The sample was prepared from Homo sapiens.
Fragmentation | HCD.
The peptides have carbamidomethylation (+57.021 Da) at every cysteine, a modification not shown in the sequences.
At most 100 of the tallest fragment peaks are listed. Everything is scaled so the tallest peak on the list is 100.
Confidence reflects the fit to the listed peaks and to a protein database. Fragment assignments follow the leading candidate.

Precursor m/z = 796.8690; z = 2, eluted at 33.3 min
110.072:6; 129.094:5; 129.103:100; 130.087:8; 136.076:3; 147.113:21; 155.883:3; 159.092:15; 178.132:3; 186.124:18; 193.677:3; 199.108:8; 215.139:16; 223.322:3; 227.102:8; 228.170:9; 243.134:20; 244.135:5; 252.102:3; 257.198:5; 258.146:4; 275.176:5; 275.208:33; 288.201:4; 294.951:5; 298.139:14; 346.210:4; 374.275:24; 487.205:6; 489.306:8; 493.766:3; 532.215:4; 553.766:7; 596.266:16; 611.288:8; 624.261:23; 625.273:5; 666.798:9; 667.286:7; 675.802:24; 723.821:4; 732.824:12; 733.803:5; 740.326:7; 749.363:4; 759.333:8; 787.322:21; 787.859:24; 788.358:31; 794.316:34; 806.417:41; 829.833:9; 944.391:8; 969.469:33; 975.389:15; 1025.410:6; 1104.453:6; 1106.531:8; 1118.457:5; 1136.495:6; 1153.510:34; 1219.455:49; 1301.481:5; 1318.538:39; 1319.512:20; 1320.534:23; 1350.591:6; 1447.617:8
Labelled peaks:
* 147.113 = y1
* 275.208 = y2
* 374.275 = y3
* 489.306 = y4
* 806.417 = y7
* 969.469 = y8
* 1106.531 = y9
* 553.766 = y9²⁺
* 611.288 = y10²⁺
* 1350.591 = y11
* 675.802 = y11²⁺
* 740.326 = y12²⁺
* 243.134 = b2
* 487.205 = b4
* 624.261 = b5
* 787.322 = b6
* 975.389 = b8
* 1219.455 = b10
* 1318.538 = b11
* 723.821 = b12²⁺
* 129.103 = y1-H2O
* 130.087 = y1-NH3
* 257.198 = y2-H2O
* 666.798 = y11-H2O²⁺
* 667.286 = y11-NH3²⁺
* 215.139 = a2
* 596.266 = a5
* 759.333 = a6
* 787.859 = parent-H2O²⁺
* 788.358 = parent-NH3²⁺
* 228.170 = internal VK
* 110.072 = imm. H
* 136.076 = imm. Y
Suggested sequence: LEEDHYGMEDVKK (0.99)
Calculated monoisotopic mass: 1591.7188 Da; Matched intensity: 67%; Cleavages seen: 11 of 12; Protein match: Lon protease homolog, mitochondrial (LONP1, P36776); Species: Homo sapiens; Order not fixed by the main ion series: G7-M8